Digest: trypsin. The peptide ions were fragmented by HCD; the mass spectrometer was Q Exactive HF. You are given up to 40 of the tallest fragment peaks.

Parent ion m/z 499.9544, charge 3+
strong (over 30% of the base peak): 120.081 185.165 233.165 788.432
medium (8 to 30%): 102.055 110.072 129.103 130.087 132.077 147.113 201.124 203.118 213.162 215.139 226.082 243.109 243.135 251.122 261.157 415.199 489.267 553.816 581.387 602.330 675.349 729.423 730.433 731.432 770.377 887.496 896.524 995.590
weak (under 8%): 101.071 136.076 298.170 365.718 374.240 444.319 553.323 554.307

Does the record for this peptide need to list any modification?
No.

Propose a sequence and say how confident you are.
* LFNQVDSIHALLK 0.99

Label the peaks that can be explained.
* 147.113 = y1+
* 444.319 = y4+
* 896.524 = y8+
* 995.590 = y9+
* 261.157 = b2+
* 602.330 = b5+
* 129.103 = y1-H2O+
* 130.087 = y1-NH3+
* 553.323 = y10-H2O++
* 553.816 = y10-NH3++
* 233.165 = a2+
* 101.071 = Imm-Q
* 110.072 = Imm-H
* 120.081 = Imm-F